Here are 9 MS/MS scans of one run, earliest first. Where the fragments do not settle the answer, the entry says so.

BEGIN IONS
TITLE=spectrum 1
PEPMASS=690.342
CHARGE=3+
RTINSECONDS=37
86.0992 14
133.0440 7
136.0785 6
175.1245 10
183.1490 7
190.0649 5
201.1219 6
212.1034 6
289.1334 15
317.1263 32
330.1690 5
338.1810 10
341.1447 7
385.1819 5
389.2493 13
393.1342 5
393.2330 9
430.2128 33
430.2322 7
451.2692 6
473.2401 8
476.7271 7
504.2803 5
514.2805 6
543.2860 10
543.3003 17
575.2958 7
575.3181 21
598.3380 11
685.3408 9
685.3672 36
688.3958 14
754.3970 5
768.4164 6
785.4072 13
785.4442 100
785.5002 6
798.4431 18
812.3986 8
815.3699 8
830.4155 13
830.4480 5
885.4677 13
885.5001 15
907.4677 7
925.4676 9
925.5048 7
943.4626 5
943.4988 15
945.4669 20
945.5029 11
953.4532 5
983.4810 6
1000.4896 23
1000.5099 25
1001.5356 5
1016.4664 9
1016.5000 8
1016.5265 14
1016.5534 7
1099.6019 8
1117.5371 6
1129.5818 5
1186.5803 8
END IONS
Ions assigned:
338.1810 y(2)
451.2692 y(3)
598.3380 y(4)
685.3672 y(5)
798.4431 y(6)
885.4677 y(7)
1000.5099 y(8)
317.1263 b(2)
430.2128 b(3)
543.3003 b(4)
754.3970 b(6)
983.4810 y(8)-NH3
953.4532 b(8)-NH3
190.0649 a(1)
289.1334 a(2)
341.1447 PNE internal
86.0992 immonium L/I
133.0440 immonium C(cam)
136.0785 immonium Y
Candidate peptides: {"[Carbamidomethyl]-C[Carbamidomethyl]VLLPNESVDSLSFLYR": "medium"}

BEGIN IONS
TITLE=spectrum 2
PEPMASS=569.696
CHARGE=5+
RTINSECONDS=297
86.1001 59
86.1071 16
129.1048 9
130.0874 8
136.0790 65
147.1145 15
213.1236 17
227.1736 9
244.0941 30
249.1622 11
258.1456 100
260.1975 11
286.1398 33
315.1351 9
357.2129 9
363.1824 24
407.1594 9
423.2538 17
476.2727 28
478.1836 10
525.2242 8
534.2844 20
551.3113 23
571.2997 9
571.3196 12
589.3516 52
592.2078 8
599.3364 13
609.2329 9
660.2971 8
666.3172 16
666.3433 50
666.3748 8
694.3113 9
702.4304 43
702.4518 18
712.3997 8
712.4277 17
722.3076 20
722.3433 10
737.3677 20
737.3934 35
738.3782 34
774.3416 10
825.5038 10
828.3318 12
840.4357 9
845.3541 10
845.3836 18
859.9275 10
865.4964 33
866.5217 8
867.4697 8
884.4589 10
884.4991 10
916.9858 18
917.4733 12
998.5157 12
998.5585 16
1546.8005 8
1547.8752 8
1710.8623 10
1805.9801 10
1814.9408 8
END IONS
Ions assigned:
147.1145 y(1)
260.1975 y(2)
423.2538 y(3)
551.3113 y(4)
666.3433 y(5)
737.3934 y(6)
286.1398 b(2)
884.4589 b(7)
859.9275 b(15)²⁺
130.0874 y(1)-NH3
534.2844 y(4)-NH3
1814.9408 b(16)-NH3
258.1456 a(2)
357.2129 LDK internal
Candidate peptides: {"[Carbamidomethyl]-DILDKIELIGNENHGLYLADQYIK": "very low"}

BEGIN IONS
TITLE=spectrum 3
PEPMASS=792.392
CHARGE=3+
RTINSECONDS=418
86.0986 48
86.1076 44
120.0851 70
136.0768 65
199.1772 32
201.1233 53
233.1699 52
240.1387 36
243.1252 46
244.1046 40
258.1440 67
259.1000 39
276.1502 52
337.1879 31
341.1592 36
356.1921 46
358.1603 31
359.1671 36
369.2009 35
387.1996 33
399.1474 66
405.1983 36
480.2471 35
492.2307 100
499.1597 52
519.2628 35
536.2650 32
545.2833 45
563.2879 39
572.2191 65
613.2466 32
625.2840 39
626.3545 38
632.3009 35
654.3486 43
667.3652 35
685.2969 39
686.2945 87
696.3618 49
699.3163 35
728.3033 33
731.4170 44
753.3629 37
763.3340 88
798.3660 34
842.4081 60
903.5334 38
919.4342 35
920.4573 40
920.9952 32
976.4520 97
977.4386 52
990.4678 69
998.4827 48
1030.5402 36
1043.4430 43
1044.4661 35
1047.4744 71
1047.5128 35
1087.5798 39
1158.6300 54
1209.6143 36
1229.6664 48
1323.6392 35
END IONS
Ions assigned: -
Candidate peptides: unknown

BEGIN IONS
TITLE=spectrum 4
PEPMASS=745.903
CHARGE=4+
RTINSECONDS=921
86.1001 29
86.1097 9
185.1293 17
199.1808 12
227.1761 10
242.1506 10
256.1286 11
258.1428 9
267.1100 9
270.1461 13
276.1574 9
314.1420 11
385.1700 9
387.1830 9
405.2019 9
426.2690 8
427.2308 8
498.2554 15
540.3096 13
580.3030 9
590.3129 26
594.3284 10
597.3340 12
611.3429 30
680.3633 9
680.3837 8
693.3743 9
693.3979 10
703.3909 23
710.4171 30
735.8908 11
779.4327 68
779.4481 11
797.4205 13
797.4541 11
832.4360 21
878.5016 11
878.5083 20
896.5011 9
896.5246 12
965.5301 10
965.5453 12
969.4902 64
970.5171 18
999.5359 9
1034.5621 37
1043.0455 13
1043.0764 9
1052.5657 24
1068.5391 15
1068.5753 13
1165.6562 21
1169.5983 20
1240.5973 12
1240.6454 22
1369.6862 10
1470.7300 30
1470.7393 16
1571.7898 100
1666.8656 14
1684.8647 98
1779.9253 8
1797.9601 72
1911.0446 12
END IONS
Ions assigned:
276.1574 y(2)
405.2019 y(3)
590.3129 y(4)
703.3909 y(5)
832.4360 y(6)
969.4902 y(7)
1068.5753 y(8)
1169.5983 y(9)
1240.6454 y(10)
1369.6862 y(11)
1470.7393 y(12)
1571.7898 y(13)
1684.8647 y(14)
1797.9601 y(15)
1911.0446 y(16)
999.5359 y(17)²⁺
1043.0455 y(18)²⁺
185.1293 b(2)
426.2690 b(4)
540.3096 b(5)
611.3429 b(6)
710.4171 b(7)
797.4541 b(8)
896.5246 b(9)
258.1428 y(2)-H2O
387.1830 y(3)-H2O
1666.8656 y(14)-H2O
1779.9253 y(15)-H2O
1034.5621 y(18)-NH3²⁺
594.3284 b(6)-NH3
693.3979 b(7)-NH3
779.4481 b(8)-H2O
878.5083 b(9)-H2O
965.5453 b(10)-H2O
1052.5657 b(11)-H2O
1165.6562 b(12)-H2O
199.1808 LL-CO internal
227.1761 LL internal
242.1506 LQ internal
267.1100 HE internal
314.1420 QNA internal
427.2308 ALQN internal
Candidate peptides: {"IALQNAVSVSSLLLTTEATVHEIK[Carbamidomethyl]EEK": "fairly high"}
Mods: carbamidomethylation on K24 | Monoisotopic mass: 2979.6128 Da | Residues the ladder does not order: I1-A2, L3-Q4, E26-K27

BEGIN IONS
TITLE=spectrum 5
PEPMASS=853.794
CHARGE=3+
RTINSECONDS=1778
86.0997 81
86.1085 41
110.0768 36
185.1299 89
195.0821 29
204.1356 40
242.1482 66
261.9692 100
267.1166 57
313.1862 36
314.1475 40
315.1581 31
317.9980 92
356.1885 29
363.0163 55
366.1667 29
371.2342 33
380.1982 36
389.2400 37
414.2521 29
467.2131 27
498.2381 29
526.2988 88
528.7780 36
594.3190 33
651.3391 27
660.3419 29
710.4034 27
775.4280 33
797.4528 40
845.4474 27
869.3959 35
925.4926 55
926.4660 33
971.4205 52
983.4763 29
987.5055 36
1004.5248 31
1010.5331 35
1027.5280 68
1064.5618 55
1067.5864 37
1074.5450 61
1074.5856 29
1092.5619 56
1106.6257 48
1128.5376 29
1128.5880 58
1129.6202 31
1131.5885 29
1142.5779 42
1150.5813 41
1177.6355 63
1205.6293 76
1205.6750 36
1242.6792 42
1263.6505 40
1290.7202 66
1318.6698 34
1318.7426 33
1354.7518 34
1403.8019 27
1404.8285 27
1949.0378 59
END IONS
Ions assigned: -
Candidate peptides: unidentified

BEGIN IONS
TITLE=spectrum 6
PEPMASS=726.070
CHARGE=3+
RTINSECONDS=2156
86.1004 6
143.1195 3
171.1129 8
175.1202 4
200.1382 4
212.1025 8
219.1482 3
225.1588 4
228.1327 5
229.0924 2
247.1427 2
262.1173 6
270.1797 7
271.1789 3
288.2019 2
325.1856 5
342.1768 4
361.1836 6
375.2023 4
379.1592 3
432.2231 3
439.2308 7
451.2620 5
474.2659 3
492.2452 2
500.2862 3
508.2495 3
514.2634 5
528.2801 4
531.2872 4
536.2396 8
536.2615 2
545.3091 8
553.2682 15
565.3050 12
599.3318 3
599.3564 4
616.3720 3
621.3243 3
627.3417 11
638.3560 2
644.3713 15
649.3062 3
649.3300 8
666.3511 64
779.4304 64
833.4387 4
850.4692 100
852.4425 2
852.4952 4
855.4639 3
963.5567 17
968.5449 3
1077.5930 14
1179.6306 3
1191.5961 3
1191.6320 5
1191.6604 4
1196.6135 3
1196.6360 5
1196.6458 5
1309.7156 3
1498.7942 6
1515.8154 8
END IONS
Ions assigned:
175.1202 y(1)
288.2019 y(2)
451.2620 y(3)
565.3050 y(4)
666.3511 y(5)
779.4304 y(6)
850.4692 y(7)
963.5567 y(8)
1077.5930 y(9)
1191.6604 y(10)
1515.8154 y(13)
171.1129 b(2)
545.3091 b(5)
271.1789 y(2)-NH3
649.3300 y(5)-NH3
833.4387 y(7)-NH3
1498.7942 y(13)-NH3
528.2801 b(5)-NH3
852.4425 b(8)-NH3
143.1195 a(2)
200.1382 NL-CO internal
212.1025 PN internal
228.1327 NL internal
229.0924 NN internal
262.1173 FN internal
325.1856 NLP internal
342.1768 NLN internal
375.2023 IFN internal
379.1592 TNY internal
492.2452 ITNY internal
553.2682 PNLNN internal
Candidate peptides: {"VAIFNLPNLNNLAITNYIR via the M+3 peak": "low", "VAIFNLPNLNNLAITNYLR via the M+3 peak": "low"}

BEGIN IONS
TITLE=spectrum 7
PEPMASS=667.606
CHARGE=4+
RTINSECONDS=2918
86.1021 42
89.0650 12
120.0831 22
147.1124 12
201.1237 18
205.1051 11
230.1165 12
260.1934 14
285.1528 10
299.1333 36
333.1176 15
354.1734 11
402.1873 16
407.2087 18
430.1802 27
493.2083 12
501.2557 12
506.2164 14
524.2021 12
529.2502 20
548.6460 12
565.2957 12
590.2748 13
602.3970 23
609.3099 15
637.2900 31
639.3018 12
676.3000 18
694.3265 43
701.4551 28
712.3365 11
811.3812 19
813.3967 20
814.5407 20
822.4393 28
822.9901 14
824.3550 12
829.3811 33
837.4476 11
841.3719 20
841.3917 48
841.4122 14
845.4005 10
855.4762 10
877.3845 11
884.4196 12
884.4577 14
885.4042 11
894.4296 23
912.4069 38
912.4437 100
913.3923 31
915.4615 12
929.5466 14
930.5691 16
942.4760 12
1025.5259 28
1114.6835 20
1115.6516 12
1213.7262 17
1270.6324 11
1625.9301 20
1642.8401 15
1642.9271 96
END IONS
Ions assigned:
147.1124 y(1)
260.1934 y(2)
602.3970 y(5)
701.4551 y(6)
814.5407 y(7)
1114.6835 y(9)
1642.9271 y(14)
694.3265 b(8)
841.3917 b(9)
912.4437 b(10)
1025.5259 b(11)
506.2164 b(6)-H2O
824.3550 b(9)-NH3
894.4296 b(10)-H2O
813.3967 a(9)
299.1333 PSN internal
120.0831 immonium F
Candidate peptides: {"TGGNHGIGFAIPSNMVK[Carbamidomethyl]DIVTQLIK": "very low", "TGGNHGIGFAIPSNMVKD[Carbamidomethyl]IVTQLIK": "very low"}

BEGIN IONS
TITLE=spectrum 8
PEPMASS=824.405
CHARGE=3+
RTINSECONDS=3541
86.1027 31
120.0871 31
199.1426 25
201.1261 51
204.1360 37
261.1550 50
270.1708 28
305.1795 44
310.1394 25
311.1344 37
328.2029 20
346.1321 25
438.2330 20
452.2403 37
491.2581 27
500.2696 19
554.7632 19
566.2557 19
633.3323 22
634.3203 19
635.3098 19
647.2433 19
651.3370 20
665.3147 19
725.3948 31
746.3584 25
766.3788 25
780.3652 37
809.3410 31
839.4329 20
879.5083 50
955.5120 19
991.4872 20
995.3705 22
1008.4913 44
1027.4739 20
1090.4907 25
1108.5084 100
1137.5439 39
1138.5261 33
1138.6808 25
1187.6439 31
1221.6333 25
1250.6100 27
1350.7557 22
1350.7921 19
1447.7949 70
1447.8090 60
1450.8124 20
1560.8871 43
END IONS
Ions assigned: -
Candidate peptides: unidentified

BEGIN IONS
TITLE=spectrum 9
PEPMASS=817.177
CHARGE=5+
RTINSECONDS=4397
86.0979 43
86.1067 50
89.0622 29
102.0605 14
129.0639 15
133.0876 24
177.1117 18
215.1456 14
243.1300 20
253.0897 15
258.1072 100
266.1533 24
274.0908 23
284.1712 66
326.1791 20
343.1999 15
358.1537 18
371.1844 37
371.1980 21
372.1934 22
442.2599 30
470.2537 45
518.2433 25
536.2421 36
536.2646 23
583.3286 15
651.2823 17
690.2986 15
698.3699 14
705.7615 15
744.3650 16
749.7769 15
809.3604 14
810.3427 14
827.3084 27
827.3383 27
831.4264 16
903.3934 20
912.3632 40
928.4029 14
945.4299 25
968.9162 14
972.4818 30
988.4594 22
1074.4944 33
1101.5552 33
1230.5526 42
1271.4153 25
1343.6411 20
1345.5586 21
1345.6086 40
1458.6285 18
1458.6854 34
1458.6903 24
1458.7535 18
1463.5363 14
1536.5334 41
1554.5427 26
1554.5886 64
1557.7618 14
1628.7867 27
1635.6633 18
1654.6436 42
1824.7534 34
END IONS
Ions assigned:
284.1712 y(2)
536.2646 y(4)
651.2823 y(5)
705.7615 y(11)²⁺
1554.5886 y(13)
912.3632 y(16)²⁺
129.0639 b(2)
258.1072 b(3)
371.1980 b(4)
470.2537 b(5)
698.3699 b(7)
518.2433 y(4)-H2O
903.3934 y(16)-H2O²⁺
86.0979 immonium L/I
Candidate peptides: {"GAEIVLDGVEYMVLELEDILGIVGSGSC[Carbamidomethyl]C[Carbamidomethyl]HTNS[Formyl]HDHK": "very low"}

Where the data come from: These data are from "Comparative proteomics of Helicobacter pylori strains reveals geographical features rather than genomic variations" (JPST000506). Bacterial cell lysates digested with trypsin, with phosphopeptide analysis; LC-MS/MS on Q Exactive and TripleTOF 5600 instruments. Protease: trypsin.